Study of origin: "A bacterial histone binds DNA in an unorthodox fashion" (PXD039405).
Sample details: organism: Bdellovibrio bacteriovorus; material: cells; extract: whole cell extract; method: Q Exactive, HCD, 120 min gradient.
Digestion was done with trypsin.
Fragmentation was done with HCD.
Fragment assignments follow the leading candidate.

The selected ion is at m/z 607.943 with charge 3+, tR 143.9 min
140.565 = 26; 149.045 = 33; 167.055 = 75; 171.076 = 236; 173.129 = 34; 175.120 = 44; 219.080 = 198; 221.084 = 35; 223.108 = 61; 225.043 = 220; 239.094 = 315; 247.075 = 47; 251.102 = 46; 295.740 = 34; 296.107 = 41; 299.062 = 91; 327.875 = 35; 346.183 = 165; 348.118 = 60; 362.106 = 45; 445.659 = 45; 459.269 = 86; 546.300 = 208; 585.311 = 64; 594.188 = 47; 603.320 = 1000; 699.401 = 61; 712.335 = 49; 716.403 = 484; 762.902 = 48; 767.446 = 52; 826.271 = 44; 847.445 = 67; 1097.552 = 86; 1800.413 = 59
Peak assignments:
175.120	y(1)
219.080	a(2)
223.108	internal-SY-28
247.075	b(2)
251.102	internal-SY
346.183	y(3)
362.106	b(3)
459.269	y(4)
546.300	y(5)
585.311	y(6)-18
594.188	b(5)-18
603.320	y(6)
716.403	y(7)
847.445	y(8)
1097.552	y(10)
Likeliest peptide: DMDSYLSYMLGSLNGR
Match probability: 99%
Modified residues: none
Monoisotopic mass: 1820.8073 Da
Share of listed intensity explained: 62%
Cleavages seen: 10 of 15
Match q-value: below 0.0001
Source protein: Phosphoenolpyruvate synthase (ppsA, Q6MIK2)
Measured neutral mass: 1820.807 Da